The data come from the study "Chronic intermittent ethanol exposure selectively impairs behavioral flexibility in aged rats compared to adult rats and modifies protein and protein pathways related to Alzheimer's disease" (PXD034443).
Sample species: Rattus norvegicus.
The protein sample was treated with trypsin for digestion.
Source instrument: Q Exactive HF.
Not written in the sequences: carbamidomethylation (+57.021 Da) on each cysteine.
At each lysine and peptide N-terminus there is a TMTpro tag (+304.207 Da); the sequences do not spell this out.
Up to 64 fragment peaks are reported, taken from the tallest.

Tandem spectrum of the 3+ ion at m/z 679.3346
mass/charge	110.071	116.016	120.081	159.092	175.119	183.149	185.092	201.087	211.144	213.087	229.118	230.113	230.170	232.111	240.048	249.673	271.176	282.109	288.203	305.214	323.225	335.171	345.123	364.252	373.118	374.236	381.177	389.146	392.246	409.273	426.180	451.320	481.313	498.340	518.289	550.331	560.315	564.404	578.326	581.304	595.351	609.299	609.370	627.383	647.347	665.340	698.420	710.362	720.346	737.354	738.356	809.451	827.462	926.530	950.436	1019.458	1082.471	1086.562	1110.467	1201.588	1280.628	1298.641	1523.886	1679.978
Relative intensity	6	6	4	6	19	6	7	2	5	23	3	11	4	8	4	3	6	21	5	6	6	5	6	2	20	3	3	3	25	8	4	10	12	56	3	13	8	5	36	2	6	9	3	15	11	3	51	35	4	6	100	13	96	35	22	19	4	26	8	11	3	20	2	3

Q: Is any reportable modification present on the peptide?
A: No modification to report.

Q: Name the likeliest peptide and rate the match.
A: SWCPDCVEAEPIIR
Conf.: secure, 99%

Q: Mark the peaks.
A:
- 175.119: y1
- 288.203: y2
- 498.340: y4
- 249.673: y4++
- 627.383: y5
- 698.420: y6
- 827.462: y7
- 926.530: y8
- 1086.562: y9
- 1201.588: y10
- 1298.641: y11
- 392.246: b1
- 578.326: b2
- 738.356: b3
- 950.436: b5
- 1110.467: b6
- 271.176: y2-NH3
- 481.313: y4-NH3
- 609.370: y5-H2O
- 809.451: y7-H2O
- 1280.628: y11-H2O
- 560.315: b2-H2O
- 720.346: b3-H2O
- 364.252: a1
- 550.331: a2
- 710.362: a3
- 1082.471: a6
- 183.149: PI-CO internal
- 185.092: PD-CO internal
- 201.087: EA internal
- 211.144: PI internal
- 213.087: PD internal
- 229.118: VE internal
- 373.118: CPD internal
- 389.146: CVE internal
- 159.092: imm W
- 305.214: whole tag

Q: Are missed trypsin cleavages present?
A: None.

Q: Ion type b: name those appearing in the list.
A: b1, b2, b3, b5 and b6.